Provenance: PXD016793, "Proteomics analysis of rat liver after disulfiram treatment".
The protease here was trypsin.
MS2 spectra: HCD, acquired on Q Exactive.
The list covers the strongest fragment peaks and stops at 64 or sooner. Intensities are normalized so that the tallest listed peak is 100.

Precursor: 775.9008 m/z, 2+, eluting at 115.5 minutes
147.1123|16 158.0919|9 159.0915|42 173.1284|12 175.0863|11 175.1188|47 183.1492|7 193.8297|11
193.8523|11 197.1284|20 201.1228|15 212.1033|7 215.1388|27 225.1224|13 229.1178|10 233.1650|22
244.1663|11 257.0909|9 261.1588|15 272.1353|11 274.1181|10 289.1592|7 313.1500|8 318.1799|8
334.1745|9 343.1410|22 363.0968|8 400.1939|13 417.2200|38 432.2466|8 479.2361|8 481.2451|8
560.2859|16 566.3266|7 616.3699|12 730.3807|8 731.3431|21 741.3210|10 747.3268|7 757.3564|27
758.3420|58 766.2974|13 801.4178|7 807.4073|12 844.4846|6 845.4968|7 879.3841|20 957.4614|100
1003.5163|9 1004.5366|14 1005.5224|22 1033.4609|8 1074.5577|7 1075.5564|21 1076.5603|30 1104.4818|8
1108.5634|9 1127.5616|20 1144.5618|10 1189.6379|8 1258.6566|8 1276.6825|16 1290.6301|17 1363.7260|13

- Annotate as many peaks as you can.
  175.12 y1, 747.33 y6, 957.46 y8, 479.24 y8²⁺, 1127.56 y10, 1290.63 y11, 261.16 b2, 481.25 b4, 158.09 y1-NH3, 233.17 a2, 334.17 internal LYG

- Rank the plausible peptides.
  FLYGLPIEEQEGR
Reliability: 90%

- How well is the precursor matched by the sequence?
  The mass error is +6.1 ppm, as the calculated m/z is 775.8961.

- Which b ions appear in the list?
  b2 and b4.